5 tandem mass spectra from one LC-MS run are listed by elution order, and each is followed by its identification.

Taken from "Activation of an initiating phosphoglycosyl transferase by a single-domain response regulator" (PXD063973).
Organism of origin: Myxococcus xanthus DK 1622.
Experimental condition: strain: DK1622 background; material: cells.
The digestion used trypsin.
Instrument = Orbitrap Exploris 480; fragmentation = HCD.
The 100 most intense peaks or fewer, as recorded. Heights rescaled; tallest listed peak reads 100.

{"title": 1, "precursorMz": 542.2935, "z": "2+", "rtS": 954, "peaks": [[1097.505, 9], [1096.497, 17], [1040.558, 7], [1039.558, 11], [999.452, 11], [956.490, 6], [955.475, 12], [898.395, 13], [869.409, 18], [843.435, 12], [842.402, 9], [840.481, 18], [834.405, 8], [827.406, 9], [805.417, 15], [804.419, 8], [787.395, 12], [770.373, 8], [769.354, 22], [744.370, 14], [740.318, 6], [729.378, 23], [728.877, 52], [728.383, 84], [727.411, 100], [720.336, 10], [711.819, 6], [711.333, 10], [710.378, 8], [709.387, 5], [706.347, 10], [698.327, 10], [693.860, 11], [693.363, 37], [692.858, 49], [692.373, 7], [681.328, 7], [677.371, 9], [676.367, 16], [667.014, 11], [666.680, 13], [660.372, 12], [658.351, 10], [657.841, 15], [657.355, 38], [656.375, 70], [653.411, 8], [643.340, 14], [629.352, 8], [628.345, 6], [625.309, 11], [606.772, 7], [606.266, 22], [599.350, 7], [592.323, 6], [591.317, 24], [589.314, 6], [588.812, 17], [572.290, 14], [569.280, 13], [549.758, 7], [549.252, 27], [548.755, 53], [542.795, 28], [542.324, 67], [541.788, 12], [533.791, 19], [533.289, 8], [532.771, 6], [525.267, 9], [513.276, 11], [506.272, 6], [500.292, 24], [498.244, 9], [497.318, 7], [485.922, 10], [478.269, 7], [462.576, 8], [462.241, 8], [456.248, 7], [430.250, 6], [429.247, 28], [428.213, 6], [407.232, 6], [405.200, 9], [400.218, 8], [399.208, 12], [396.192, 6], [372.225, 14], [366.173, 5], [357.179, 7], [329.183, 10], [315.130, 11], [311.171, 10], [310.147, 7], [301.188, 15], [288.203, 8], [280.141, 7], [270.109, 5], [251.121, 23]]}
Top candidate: GDALAGVAGPQK
Probability correct: 99%
Calculated mass: 1082.5720 Da
Marked peaks: 329.183 = a4; 357.179 = b4; 372.225 = y3; 400.218 = a5; 428.213 = b5; 429.247 = y4; 430.250 = y4 isotope; 500.292 = y5; 533.289 = precursor-H2O(2+); 533.791 = precursor-NH3(2+); 599.350 = y6; 656.375 = y7; 710.378 = y8-NH3; 727.411 = y8; 840.481 = y9

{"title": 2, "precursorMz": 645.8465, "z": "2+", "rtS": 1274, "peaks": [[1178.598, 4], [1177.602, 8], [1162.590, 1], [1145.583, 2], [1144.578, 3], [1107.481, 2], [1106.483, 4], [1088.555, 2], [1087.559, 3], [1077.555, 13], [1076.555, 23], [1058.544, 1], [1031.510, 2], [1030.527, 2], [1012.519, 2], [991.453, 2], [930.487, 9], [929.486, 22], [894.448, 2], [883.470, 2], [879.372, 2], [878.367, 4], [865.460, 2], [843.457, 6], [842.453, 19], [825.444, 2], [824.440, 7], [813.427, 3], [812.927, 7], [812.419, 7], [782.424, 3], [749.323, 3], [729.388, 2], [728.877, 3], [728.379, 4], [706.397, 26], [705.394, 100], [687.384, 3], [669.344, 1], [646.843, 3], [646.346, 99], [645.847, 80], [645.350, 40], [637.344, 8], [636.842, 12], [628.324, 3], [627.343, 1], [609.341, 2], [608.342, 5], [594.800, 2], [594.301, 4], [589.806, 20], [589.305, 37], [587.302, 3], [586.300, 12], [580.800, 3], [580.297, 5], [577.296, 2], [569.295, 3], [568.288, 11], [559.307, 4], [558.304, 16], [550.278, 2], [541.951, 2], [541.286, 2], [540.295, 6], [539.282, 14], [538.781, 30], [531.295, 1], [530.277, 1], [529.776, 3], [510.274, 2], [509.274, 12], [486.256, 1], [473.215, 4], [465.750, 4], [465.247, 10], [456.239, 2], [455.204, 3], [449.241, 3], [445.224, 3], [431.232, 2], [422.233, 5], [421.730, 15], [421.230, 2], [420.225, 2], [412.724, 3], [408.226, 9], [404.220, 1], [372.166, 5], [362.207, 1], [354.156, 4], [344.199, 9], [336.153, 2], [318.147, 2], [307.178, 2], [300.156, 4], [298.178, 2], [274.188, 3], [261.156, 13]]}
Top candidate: ITFSHPVTFGGK
Probability correct: 99%
Calculated mass: 1289.6768 Da
Marked peaks: 261.156 = y3; 298.178 = int PVT; 318.147 = int TFS-H2O; 336.153 = int TFS; 344.199 = b3-H2O; 354.156 = int FSH-H2O; 362.207 = b3; 372.166 = int FSH; 408.226 = y4; 412.724 = y8-H2O(2+); 421.730 = y8(2+); 422.233 = y8(2+) isotope; 431.232 = b4-H2O; 449.241 = b4; 456.239 = y9-H2O(2+); 465.247 = y9(2+); 465.750 = y9(2+) isotope; 473.215 = int TFSH; 509.274 = y5; 510.274 = y5 isotope; 529.776 = y10-H2O(2+); 530.277 = y10-H2O(2+) isotope; 538.781 = y10(2+); 539.282 = y10(2+) isotope; 558.304 = a5; 559.307 = a5 isotope; 568.288 = b5-H2O; 569.295 = b5-H2O isotope; 580.297 = y11-H2O(2+); 580.800 = y11-H2O(2+) isotope; 586.300 = b5; 587.302 = b5 isotope; 589.305 = y11(2+); 589.806 = y11(2+) isotope; 608.342 = y6; 609.341 = y6 isotope; 636.842 = precursor-H2O(2+); 637.344 = precursor-H2O(2+) isotope; 645.847 = precursor(2+); 646.346 = precursor(2+) isotope; 646.843 = precursor(2+) 2nd isotope; 687.384 = y7-H2O; 705.394 = y7; 706.397 = y7 isotope; 782.424 = b7; 824.440 = y8-H2O; 825.444 = y8-H2O isotope; 842.453 = y8; 843.457 = y8 isotope; 865.460 = b8-H2O; 883.470 = b8; 929.486 = y9; 930.487 = y9 isotope; 1012.519 = b9-H2O; 1058.544 = y10-H2O; 1076.555 = y10; 1077.555 = y10 isotope; 1087.559 = b10; 1088.555 = b10 isotope; 1144.578 = b11; 1145.583 = b11 isotope; 1177.602 = y11; 1178.598 = y11 isotope

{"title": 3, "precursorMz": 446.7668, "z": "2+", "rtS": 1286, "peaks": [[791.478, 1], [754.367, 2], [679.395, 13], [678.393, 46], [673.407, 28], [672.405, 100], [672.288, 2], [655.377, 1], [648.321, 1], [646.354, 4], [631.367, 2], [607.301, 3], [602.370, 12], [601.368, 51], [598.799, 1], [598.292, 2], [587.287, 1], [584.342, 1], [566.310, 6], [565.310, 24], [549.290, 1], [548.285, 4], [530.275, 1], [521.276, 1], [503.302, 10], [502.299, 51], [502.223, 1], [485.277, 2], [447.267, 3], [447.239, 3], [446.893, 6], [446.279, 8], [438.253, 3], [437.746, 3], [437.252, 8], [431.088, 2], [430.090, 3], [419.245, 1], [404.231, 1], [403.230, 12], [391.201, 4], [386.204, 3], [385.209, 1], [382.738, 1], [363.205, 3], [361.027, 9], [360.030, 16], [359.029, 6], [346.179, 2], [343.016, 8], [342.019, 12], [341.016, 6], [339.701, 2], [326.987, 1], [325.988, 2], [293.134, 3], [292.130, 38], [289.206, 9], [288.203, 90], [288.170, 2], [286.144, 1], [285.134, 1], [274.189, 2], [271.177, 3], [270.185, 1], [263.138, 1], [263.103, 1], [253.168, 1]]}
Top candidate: TLIQYVR
Probability correct: 98%
Calculated mass: 891.5178 Da
Marked peaks: 274.189 = y2; 339.701 = y5(2+); 437.252 = y3; 438.253 = y3 isotope; 548.285 = y4-NH3; 549.290 = y4-NH3 isotope; 565.310 = y4; 566.310 = y4 isotope; 678.393 = y5; 679.395 = y5 isotope; 791.478 = y6

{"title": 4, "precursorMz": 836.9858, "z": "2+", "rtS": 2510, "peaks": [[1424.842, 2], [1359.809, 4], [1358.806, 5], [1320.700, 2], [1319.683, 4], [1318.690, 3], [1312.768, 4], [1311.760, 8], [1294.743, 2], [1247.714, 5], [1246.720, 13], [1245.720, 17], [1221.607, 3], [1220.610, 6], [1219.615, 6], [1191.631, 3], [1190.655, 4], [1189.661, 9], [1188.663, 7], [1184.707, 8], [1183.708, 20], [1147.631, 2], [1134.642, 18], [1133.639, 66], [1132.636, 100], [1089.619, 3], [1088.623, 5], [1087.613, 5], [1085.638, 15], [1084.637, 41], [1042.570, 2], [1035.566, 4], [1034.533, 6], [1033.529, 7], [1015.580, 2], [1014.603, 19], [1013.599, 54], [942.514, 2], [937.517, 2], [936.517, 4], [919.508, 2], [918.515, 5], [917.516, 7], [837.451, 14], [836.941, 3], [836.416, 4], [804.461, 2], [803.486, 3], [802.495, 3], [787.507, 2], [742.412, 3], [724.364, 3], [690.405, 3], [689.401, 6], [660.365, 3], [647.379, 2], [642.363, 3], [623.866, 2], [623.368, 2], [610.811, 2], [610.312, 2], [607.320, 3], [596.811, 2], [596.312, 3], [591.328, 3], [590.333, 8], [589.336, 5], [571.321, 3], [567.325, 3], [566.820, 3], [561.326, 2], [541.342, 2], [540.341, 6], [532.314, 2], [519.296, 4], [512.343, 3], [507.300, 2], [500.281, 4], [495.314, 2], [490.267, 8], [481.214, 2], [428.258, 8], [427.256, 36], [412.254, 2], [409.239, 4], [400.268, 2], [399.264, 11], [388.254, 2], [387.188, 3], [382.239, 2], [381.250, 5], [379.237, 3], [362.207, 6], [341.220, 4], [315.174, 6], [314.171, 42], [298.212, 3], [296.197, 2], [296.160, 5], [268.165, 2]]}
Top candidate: TFLQVAPEALTLLTR
Probability correct: 99%
Calculated mass: 1671.9560 Da
Marked peaks: 268.165 = int VAP; 296.160 = int EAL-H2O; 314.171 = int EAL; 315.174 = int EAL isotope; 362.207 = b3; 412.254 = int LQVA; 490.267 = b4; 507.300 = y9(2+); 571.321 = b5-H2O; 589.336 = b5; 642.363 = b6-H2O; 647.379 = y12-H2O(2+); 660.365 = b6; 787.507 = y7; 1013.599 = y9; 1014.603 = y9 isotope; 1084.637 = y10; 1085.638 = y10 isotope; 1183.708 = y11; 1184.707 = y11 isotope; 1294.743 = y12-NH3; 1311.760 = y12; 1312.768 = y12 isotope; 1424.842 = y13
Further peaks fit a co-eluting peptide: LQVEHPVTEWVTGLDLVAMQIK [z=3] - 341.220 = b3; 388.254 = y3; 519.296 = y4; 590.333 = y5; 607.320 = b5; 689.401 = y6; 917.516 = y8; 1033.529 = b9; 1087.613 = y10; 1188.663 = y11; 1219.615 = b10

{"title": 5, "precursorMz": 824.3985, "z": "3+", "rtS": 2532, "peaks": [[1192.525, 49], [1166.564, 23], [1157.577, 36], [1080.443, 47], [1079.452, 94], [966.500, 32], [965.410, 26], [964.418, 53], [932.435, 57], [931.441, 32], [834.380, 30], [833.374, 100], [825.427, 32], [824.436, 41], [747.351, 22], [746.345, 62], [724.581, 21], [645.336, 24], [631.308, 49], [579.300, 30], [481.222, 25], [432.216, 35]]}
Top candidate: FSSLSPYALAEILDMSDAQQER
Probability correct: 90%
Calculated mass: 2470.1686 Da
Marked peaks: 432.216 = y3; 631.308 = y5; 746.345 = y6; 747.351 = y6 isotope; 833.374 = y7; 834.380 = y7 isotope; 964.418 = y8; 966.500 = b9; 1079.452 = y9; 1166.564 = b11; 1192.525 = y10